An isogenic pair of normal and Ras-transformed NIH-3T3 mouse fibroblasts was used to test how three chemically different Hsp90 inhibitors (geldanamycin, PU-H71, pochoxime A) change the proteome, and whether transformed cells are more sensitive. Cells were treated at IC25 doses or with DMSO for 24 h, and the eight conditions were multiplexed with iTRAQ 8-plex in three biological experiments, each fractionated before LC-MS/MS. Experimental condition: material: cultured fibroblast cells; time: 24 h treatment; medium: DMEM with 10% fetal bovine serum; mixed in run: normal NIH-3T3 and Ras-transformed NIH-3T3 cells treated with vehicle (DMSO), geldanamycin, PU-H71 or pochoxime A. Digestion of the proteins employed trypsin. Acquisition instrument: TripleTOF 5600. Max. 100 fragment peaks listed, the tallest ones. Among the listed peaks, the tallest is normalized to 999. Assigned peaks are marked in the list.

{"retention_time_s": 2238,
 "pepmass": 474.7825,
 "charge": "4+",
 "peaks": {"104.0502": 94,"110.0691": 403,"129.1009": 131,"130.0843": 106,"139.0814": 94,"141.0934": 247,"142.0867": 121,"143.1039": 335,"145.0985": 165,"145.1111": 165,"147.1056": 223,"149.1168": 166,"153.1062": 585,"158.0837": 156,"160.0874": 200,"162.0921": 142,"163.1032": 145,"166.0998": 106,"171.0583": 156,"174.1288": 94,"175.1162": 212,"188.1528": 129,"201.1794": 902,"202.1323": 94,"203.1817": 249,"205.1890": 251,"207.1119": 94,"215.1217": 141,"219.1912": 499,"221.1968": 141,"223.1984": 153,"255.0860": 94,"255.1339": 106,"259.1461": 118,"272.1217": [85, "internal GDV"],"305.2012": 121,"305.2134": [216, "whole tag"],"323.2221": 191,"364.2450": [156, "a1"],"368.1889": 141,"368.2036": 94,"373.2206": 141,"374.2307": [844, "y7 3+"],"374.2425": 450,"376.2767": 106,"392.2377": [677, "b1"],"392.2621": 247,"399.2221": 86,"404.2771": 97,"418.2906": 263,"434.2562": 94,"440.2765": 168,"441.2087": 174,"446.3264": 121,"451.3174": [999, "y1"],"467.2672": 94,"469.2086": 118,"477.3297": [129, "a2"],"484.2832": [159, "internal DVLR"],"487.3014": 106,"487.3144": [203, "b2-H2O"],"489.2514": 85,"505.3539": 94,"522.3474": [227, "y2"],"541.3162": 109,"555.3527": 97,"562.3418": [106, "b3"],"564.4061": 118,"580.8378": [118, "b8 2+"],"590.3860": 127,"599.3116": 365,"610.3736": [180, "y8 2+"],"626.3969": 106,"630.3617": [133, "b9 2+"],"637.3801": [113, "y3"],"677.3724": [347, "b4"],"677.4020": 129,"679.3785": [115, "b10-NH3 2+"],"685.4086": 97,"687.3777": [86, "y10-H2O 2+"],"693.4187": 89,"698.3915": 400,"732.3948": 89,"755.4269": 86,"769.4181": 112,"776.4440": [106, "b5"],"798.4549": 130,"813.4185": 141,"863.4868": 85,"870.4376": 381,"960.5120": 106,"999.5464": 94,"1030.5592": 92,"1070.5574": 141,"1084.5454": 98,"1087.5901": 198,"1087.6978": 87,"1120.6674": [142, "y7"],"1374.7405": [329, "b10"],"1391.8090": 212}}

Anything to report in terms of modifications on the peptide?
Yes. Mods: an iTRAQ 8-plex tag on the N-terminus and an iTRAQ 8-plex tag on K12.

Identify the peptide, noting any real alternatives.
(itraq8)-SLGDVLRDVDAK(itraq8)
Confidence: very strong, 99%
Alternative assignments: none found

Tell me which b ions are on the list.
b1, b3, b4, b5, b8, b9 and b10.

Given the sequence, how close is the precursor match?
m/z (calc) = 474.7807; error = +3.8 ppm.

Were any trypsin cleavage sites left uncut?
The number of missed sites is 1: after R7.